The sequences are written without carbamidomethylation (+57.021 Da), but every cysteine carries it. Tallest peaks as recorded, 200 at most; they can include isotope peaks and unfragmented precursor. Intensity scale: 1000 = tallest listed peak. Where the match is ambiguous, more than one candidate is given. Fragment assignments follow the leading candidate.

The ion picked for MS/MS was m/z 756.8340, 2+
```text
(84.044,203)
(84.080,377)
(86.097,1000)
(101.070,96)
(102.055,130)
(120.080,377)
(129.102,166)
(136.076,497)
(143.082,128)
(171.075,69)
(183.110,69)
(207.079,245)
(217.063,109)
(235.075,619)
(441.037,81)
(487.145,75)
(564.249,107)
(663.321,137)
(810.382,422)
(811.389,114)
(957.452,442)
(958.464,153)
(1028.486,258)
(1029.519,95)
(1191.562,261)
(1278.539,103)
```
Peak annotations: 235.075 (b2), 136.076 (immonium Y), 957.452 (y7), 810.382 (y6), 120.080 (immonium F), 1191.562 (y9), 1028.486 (y8), 207.079 (a2), 84.044 (immonium Q-NH3), 663.321 (y5), 811.389 (y6 13C), 217.063 (b2-H2O), 564.249 (y4), 101.070 (immonium Q), 171.075 (b2-CH4SO)
Proposed peptide: M[Oxidation]SSYAFFVQTCR (confident)
Elemental formula: C66H97N17O20S2; Monoisotopic mass: 1511.6537 Da; Precursor error: -0.2 ppm; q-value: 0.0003

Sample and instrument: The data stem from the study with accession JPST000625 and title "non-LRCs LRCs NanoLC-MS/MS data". organism=Mus musculus. Conditions of this sample: material: neural progenitor cells (CD133+CD24–), lateral ganglionic eminence; genotype: Tet-on H2B-GFP transgenic; treatment: doxycycline pulse at E9.5; time: embryonic day 17.5. The proteins were cleaved with trypsin. Acquired on Q Exactive.